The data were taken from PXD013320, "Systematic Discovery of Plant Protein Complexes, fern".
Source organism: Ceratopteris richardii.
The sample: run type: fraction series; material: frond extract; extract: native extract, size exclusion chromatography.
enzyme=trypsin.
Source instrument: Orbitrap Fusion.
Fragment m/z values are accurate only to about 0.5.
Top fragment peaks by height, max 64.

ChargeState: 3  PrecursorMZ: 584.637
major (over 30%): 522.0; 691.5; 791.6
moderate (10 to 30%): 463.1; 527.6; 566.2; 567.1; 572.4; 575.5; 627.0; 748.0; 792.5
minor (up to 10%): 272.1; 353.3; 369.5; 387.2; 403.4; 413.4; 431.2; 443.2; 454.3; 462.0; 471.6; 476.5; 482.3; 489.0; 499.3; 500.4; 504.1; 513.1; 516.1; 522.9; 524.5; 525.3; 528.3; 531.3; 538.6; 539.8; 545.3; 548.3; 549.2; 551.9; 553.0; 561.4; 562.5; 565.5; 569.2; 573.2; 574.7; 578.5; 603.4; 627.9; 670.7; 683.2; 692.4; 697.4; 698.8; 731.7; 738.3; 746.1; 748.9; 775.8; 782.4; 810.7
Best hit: GLSLEYFTTHTDLVR
Conf.: near certain, 99%
Modified residues: none
Share of listed intensity explained: 43%
Bond coverage: 6 of 14
From protein: dihydropyrimidine dehydrogenase (NADP(+)) (KP509_33G019400, A0A8T2QPH4)
Observed mass: 1750.889 Da
Annotation: y3 at 387.2, b5 at 500.4, y13-H2O+++ at 522.0, b10++ at 575.5, y5 at 603.4, y10++ at 627.0, y11++ at 691.5, y12++ at 748.0, y13++ at 791.6